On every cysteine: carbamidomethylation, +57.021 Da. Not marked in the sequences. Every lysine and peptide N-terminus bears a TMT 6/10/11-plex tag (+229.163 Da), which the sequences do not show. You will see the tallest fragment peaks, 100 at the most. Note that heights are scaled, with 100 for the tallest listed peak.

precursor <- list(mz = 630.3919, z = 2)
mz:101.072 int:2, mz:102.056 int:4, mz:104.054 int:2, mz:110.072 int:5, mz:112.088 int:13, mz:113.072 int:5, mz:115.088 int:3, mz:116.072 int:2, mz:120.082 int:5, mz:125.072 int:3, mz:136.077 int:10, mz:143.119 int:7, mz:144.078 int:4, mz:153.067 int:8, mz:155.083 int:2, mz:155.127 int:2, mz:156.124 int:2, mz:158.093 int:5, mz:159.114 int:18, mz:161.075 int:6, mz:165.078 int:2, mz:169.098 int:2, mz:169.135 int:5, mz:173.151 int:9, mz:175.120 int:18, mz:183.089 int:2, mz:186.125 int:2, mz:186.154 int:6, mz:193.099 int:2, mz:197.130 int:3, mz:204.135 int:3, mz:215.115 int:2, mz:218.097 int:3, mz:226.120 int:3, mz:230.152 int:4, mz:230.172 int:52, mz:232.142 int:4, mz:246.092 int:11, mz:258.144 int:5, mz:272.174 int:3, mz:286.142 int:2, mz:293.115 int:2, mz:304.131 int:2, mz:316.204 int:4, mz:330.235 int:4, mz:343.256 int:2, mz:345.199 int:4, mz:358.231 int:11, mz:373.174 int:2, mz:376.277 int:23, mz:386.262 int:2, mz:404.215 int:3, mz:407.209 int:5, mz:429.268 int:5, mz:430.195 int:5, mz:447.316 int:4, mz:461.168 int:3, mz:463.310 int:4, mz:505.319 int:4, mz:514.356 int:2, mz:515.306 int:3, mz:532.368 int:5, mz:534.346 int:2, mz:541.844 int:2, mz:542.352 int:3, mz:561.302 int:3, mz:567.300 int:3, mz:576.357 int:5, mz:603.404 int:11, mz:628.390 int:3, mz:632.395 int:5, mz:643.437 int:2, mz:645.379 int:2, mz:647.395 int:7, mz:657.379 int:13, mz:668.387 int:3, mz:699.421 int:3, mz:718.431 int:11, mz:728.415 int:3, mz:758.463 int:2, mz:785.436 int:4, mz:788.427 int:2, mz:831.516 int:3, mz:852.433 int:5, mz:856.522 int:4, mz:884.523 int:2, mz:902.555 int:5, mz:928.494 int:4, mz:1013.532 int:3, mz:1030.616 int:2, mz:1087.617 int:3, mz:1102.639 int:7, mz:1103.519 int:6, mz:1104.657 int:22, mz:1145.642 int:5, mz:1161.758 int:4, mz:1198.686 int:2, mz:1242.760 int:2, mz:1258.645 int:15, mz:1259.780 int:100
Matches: {"QALDAGVK": "95%"}
Modifications: only the fixed ones
Elemental formula: C50[13C]8H100N12[15N]2O16
Mass error: +3.3 ppm
Intensity explained: 41%
Cleavages seen: 7 of 7
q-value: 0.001
Order not shown by the fragments: none
Ions assigned:
101.072 → immonium Q
230.172 → tag ion
330.235 → a1+
358.231 → b1+
376.277 → y1+
429.268 → b2+
514.356 → a3+
532.368 → y3+
542.352 → b3+
603.404 → y4+
657.379 → b4+
718.431 → y5+
728.415 → b5+
785.436 → b6+
831.516 → y6+
902.555 → y7+
1259.780 → prec+

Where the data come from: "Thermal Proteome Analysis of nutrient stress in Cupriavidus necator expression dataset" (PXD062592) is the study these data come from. The sample was obtained from Cupriavidus necator H16. Experimental condition: strain: H16; material: cells. Enzymatic digestion was performed using trypsin. The instrument was Q Exactive. Processing: isotope clusters collapsed and converted to charge 1; other peaks left as measured.